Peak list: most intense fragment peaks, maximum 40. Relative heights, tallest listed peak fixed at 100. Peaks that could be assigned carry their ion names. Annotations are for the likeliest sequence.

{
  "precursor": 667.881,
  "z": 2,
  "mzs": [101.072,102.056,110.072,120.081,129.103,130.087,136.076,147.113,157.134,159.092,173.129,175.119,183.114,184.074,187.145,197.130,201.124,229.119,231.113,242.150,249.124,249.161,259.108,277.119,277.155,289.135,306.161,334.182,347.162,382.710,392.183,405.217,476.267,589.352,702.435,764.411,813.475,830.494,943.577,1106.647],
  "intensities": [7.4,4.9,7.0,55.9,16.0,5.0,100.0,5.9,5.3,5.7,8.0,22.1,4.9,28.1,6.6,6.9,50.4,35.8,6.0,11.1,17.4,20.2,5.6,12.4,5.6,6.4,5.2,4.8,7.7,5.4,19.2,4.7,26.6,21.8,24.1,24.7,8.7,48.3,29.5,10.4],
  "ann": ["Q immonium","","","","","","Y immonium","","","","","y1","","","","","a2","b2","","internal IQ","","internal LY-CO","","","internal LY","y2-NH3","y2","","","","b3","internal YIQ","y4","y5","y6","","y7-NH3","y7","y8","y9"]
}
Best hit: DLYIQLLGLMR
Reliability: 99%
Other candidates: -
Modifications: none; Theoretical neutral mass: 1333.7428 Da; Cleavages seen: 8 of 10; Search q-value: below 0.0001; Species: Neurospora crassa; Measured neutral mass: 1333.747 Da; Residues the ladder does not order: D1-L2, G8-L9

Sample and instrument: The sample originates from Neurospora crassa. Recorded for this sample: strain: FGSC 2489; genotype: wild type; medium: Vogel's salts, pre-grown on 2% sucrose; treatment: D-xylose; dose: 2 mM; time: 2 minute. Protease used: trypsin. Instrument used: Q Exactive.